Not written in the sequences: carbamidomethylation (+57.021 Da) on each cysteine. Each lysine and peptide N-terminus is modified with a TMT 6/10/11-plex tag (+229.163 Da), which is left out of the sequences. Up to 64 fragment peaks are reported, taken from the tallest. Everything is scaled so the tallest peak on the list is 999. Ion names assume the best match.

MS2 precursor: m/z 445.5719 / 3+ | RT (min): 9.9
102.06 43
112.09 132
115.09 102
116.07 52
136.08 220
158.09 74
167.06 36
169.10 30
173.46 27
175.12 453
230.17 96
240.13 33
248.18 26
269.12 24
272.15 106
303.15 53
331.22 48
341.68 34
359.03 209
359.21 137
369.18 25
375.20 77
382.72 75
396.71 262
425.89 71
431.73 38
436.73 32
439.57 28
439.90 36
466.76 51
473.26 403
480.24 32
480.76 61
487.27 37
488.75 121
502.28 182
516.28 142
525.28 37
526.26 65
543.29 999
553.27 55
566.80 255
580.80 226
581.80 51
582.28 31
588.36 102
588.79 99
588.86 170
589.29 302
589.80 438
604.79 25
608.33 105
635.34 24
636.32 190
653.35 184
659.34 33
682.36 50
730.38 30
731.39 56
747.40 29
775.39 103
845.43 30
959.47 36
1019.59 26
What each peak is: immonium E (102.06), immonium R-NH3 (112.09), immonium Y (136.08), y1-NH3 (158.09), PA internal (169.10), y1 (175.12), intact tag (230.17), PAA internal (240.13), y5++ (272.15), a1 (331.22), y6-NH3++ (341.68), b1 (359.21), PAAE internal (369.18), y3 (375.20), b4++ (396.71), y7++ (431.73), b5-NH3++ (436.73), prec-H2O+++ (439.57), prec-H2O+++ 13C (439.90), b2 (473.26), y8-NH3++ (480.24), b6++ (480.76), y8++ (488.75), b7++ (516.28), y5-H2O (525.28), y5-NH3 (526.26), y5 (543.29), b8++ (580.80), a3 (608.33), b3 (636.32), y6-NH3 (682.36), b4-NH3 (775.39), y7-NH3 (845.43), y8-NH3 (959.47)
Proposed peptide: ENYRPAAER
Confidence: very strong
Molecular formula: C54[13C]4H92N17[15N]O18
Theoretical neutral mass: 1333.6942 Da
Precursor mass error: -0.2 ppm
Backbone bonds with an ion: 7 of 8
Protein: Dynein axonemal heavy chain 17 (DNAH17, Q9UFH2)
Organism: Homo sapiens
Observed mass: 1333.694 Da
Stretches of unproven order: P5-A6

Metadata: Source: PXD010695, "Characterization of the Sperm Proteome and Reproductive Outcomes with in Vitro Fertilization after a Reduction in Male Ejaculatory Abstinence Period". The sample comes from Homo sapiens. The study asks why semen from a short ejaculatory abstinence gives better sperm quality and IVF outcomes. Normal men gave a semen sample after 3–7 days of abstinence and a second one after 1–3 hours, and sperm proteomes and protein lysine modifications were compared between the two abstinence periods. Sample conditions: material: sperm from semen; clinical group: normal. The enzyme used for digestion was trypsin. Instrument and fragmentation method: Orbitrap Fusion, HCD.